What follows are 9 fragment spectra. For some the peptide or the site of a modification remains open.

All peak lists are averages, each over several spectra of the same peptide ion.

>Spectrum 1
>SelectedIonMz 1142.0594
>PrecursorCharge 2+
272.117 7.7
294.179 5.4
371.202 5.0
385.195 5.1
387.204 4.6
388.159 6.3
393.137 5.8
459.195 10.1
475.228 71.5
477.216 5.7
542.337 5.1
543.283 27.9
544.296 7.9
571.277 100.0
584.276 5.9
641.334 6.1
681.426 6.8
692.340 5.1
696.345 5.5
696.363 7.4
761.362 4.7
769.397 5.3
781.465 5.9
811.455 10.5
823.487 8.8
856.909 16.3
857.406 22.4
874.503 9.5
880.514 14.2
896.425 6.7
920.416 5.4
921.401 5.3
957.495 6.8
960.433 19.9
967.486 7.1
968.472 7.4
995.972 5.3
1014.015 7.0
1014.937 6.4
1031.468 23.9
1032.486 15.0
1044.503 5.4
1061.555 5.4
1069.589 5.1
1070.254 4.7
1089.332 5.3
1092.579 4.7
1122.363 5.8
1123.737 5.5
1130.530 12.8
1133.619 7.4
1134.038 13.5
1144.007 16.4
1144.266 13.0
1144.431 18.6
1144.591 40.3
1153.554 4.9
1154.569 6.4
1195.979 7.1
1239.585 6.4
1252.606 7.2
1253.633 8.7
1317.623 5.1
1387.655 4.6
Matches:
#1 WAEALPLDAWVAGDDVVPAC[Carbamidomethyl]K | 90%
Modifications: carbamidomethylation on C20
Theoretical neutral mass: 2282.1042 Da
Share of listed intensity explained: 49%
Bonds covered: 7 of 20
Stretches of unproven order: W1-L5, P6-D8, G13-V17, P18-K21
Annotation: b5 at 571.28, y4 at 475.23, a5 at 543.28, y10 at 1031.47, y16 2+ isotope at 857.41, y9 at 960.43, y16 2+ at 856.91, y10 isotope at 1032.49, y11 at 1130.53, a5 isotope at 544.30, AEA internal at 272.12, b11 at 1252.61, b9 at 967.49, b8 at 896.43, b10 isotope at 1154.57, b10 at 1153.55, y13 at 1387.66

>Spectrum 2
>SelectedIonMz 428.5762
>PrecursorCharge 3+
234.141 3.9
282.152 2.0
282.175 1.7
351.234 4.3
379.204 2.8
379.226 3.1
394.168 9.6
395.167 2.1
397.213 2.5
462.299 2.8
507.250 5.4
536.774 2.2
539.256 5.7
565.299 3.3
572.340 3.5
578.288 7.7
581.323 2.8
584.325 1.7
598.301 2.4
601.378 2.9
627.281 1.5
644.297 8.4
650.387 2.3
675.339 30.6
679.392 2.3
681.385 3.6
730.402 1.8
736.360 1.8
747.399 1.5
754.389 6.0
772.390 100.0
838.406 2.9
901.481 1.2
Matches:
#1 VIGGGKPPALC[Carbamidomethyl]SK | 99%
Modifications: carbamidomethylation on C11
Theoretical neutral mass: 1282.7067 Da
Share of listed intensity explained: 72%
Bonds covered: 6 of 12
Stretches of unproven order: V1-K6, S12-K13
Annotation: y7 at 772.39, y6 at 675.34, y3 at 394.17, y5 at 578.29, PPALC[Carbamidomethyl] internal at 539.26, y4 at 507.25, y2 at 234.14, PPAL internal at 379.23, y3 isotope at 395.17, PAL internal at 282.18

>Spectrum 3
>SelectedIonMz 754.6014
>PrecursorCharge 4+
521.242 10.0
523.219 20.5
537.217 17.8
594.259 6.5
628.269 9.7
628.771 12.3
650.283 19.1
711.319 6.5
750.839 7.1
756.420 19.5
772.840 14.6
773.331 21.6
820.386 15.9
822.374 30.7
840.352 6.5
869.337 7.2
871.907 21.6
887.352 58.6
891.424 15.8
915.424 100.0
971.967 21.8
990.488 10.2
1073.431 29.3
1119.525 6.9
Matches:
#1 YGAHQDTNWLSVVC[Carbamidomethyl]QHEVAGLEMQSR | 99%
Modifications: carbamidomethylation on C14
Theoretical neutral mass: 3014.3763 Da
Share of listed intensity explained: 86%
Bonds covered: 12 of 25
Stretches of unproven order: Y1-N8, C14-H16, G20-L21, M23-R26
Annotation: y16 2+ at 915.42, b8 at 887.35, y14 2+ at 822.37, b9 at 1073.43, y17 2+ at 971.97, y13 2+ isotope at 773.33, y15 2+ at 871.91, y5 at 650.28, b9 2+ at 537.22, y7 at 820.39, y8 at 891.42, y13 2+ at 772.84, b11-H2O 2+ isotope at 628.77, y9 at 990.49, y4 at 521.24, b11-H2O 2+ at 628.27, b8-H2O at 869.34, y10 at 1119.53

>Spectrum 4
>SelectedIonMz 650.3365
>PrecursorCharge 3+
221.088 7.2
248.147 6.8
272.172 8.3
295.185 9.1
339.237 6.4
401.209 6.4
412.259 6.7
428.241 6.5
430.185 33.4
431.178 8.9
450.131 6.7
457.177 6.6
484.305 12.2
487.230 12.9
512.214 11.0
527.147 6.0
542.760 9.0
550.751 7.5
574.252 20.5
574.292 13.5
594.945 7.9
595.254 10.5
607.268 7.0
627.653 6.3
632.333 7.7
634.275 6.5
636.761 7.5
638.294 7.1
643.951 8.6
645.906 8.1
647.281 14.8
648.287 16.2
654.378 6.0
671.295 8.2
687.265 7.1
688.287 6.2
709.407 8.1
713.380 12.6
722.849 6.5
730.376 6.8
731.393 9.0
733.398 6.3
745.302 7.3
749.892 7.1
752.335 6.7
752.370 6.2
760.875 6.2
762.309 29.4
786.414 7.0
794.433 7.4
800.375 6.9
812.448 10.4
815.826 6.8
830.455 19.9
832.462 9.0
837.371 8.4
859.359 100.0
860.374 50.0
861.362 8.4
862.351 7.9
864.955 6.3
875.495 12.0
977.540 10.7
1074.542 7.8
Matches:
#1 VAAAVFVTAFLPDC[Carbamidomethyl]TNPR | 90%
Modifications: carbamidomethylation on C14
Theoretical neutral mass: 1947.9877 Da
Share of listed intensity explained: 42%
Bonds covered: 7 of 17
Stretches of unproven order: V1-V5, F6-A9, C14-N16, P17-R18
Annotation: y7 at 859.36, y7 isotope at 860.37, y7 2+ at 430.19, y6 at 762.31, b9 at 830.46, y5 at 647.28, b10 at 977.54, b9-H2O at 812.45, b4-H2O at 295.19, y2 at 272.17, y6-NH3 at 745.30, b5 at 412.26, y13-NH3 2+ at 760.88

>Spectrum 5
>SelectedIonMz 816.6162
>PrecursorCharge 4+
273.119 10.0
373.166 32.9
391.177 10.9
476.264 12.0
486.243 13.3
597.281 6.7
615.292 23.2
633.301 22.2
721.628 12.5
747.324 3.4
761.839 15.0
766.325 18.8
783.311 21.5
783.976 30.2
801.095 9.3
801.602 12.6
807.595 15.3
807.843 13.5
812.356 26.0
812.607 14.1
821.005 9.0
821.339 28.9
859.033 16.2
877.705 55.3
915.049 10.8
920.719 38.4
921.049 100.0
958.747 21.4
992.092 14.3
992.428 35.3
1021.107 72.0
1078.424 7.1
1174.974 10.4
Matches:
#1 TTSTLEGLIADDSHHQPSSAHSEDGAANN[Deamidated]GSR | 75%
#2 TTSTLEGLIADDSHHQPSSAHSEDGAAN[Deamidated]NGSR | 15%
Annotation for the first candidate: y27 3+ isotope at 921.05, y30 3+ at 1021.11, y26 3+ at 877.71, y27 3+ at 920.72, y29 3+ isotope at 992.43, b4-H2O at 373.17, precursor-NH3 4+ at 812.36, b6-H2O at 615.29, b6 at 633.30, y23 3+ at 783.31, y29 3+ at 992.09, precursor-NH3 4+ isotope at 812.61, b4 at 391.18, y24 3+ at 821.01, y11 at 1078.42, y8 at 747.32

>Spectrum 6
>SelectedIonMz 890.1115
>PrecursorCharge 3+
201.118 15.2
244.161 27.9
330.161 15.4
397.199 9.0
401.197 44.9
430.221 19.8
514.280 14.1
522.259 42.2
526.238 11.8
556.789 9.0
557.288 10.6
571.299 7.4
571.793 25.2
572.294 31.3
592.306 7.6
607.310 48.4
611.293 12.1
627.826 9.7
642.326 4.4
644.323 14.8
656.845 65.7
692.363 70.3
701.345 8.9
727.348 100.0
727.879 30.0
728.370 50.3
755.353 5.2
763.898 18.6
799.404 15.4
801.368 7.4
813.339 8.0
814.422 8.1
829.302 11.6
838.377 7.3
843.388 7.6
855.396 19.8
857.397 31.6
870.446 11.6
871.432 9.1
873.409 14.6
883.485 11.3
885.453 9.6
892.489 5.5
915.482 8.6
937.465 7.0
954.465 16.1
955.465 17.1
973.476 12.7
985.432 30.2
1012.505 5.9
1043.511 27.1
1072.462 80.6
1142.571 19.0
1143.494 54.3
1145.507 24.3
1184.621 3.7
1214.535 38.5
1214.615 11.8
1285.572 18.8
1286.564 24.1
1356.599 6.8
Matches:
#1 TVEAIEETVAVAVAAAASEEPEAGEPK | 99%
Modifications: none
Theoretical neutral mass: 2667.3127 Da
Share of listed intensity explained: 47%
Bonds covered: 16 of 26
Stretches of unproven order: T1-V2, E6-T8, V9-A10, A12-V13, P21-A23, G24-E25, P26-K27
Annotation: y7 at 727.35, y10 at 1072.46, y11 at 1143.49, b4 at 401.20, y12 at 1214.54, y9 at 985.43, y2 at 244.16, b10 at 1043.51, y13 isotope at 1286.56, y4 at 430.22, b8-H2O at 855.40, b11 at 1142.57, y13 at 1285.57, b9-H2O isotope at 955.47, b9-H2O at 954.47, b3 at 330.16, b2 at 201.12, b8 at 873.41, b5 at 514.28, y8-H2O at 838.38, y14 at 1356.60, y16-NH3 2+ at 755.35

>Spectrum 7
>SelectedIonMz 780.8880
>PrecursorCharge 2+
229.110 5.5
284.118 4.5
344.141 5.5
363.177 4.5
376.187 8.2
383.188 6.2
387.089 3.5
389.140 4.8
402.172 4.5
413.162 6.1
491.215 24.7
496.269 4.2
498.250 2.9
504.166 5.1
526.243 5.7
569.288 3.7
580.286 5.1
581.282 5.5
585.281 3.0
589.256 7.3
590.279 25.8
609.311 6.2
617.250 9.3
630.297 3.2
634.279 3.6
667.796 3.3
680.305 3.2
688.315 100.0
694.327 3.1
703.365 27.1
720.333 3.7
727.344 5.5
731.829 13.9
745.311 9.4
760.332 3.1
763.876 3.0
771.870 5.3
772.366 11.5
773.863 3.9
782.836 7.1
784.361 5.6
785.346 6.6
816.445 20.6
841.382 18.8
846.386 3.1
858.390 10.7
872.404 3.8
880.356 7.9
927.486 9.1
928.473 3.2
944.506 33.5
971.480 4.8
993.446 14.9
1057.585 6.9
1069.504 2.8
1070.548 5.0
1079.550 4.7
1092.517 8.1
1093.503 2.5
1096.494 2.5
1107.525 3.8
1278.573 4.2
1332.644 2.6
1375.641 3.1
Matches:
#1 VEDC[Carbamidomethyl]IQLLVDSNR | 99%
Modifications: carbamidomethylation on C4
Theoretical neutral mass: 1559.7614 Da
Share of listed intensity explained: 45%
Bonds covered: 9 of 12
Stretches of unproven order: V1-E2, S11-R13
Annotation: y8 at 944.51, y6 at 703.37, y5 at 590.28, y4 at 491.22, y7 at 816.45, precursor-NH3 2+ at 772.37, b7 at 858.39, b6 at 745.31, b5 at 617.25, y8-NH3 at 927.49, y3 at 376.19, a5 at 589.26, y9 at 1057.59, y10 2+ at 609.31, b2 at 229.11, b3 at 344.14, precursor-H2O 2+ at 771.87, b4 at 504.17, b9 at 1070.55, DC[Carbamidomethyl]I internal at 389.14, b8 at 971.48, C[Carbamidomethyl]IQ internal at 402.17, y11 at 1332.64

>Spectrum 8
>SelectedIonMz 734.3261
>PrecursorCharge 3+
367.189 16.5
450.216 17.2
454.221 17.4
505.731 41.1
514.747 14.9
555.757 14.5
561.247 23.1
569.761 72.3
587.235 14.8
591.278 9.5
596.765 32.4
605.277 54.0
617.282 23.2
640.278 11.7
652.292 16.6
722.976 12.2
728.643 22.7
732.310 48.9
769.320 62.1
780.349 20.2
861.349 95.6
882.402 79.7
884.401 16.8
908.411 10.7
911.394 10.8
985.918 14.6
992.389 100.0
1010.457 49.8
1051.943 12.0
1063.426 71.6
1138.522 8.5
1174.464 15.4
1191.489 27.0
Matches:
#1 VMNSHAEIQQAMEDYSYGK | 99%
Modifications: none
Theoretical neutral mass: 2199.9565 Da
Share of listed intensity explained: 85%
Bonds covered: 12 of 18
Stretches of unproven order: V1-M2, N3-A6, Y17-K19
Annotation: y8 at 992.39, y7 at 861.35, b8 at 882.40, b10 2+ at 569.76, y9 at 1063.43, b7 at 769.32, b11 2+ at 605.28, b9 at 1010.46, y6 at 732.31, b9 2+ at 505.73, b11-NH3 2+ at 596.77, y10 at 1191.49, y5 at 617.28, b10-NH3 2+ at 561.25, precursor-NH3 3+ at 728.64, y4 at 454.22, y3 at 367.19, y10-NH3 at 1174.46, y10-H2O 2+ at 587.24, y17 2+ at 985.92, b6 at 640.28, b10 at 1138.52

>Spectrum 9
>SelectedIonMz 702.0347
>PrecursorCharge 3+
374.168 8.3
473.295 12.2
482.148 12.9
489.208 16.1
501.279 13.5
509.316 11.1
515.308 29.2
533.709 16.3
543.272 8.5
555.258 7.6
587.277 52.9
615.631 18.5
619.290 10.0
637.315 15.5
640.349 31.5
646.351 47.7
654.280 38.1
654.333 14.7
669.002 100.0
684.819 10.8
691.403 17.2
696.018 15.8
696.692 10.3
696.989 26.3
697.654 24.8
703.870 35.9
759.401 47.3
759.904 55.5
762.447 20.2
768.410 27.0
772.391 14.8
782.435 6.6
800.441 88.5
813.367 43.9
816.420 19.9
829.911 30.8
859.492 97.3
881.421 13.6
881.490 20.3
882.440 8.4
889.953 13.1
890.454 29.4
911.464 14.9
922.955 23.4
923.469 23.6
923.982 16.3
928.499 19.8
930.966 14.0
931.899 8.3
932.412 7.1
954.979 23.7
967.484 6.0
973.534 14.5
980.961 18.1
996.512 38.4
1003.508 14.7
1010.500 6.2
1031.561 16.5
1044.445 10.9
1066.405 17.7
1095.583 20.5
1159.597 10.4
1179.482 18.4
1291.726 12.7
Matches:
#1 VPEFNPEPVVDIQMHKPK | 99%
Modifications: none
Theoretical neutral mass: 2103.0823 Da
Share of listed intensity explained: 39%
Bonds covered: 12 of 17
Stretches of unproven order: P2-E3, P6-E7, P8-V9, H15-K16, P17-K18
Annotation: y17 3+ at 669.00, y13 2+ isotope at 759.90, b5 at 587.28, y11 2+ at 646.35, y13 2+ at 759.40, b7 at 813.37, y8 at 996.51, y5 at 640.35, y6 at 768.41, y9 at 1095.58, y7 at 881.49, y14 2+ at 816.42, precursor-H2O 3+ at 696.02, PEPVVD internal at 637.32, b16 2+ at 930.97, y15 2+ at 889.95, y4 at 509.32, PEF internal at 374.17

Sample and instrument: This sample is of Zea mays origin. Acquired with CID fragmentation.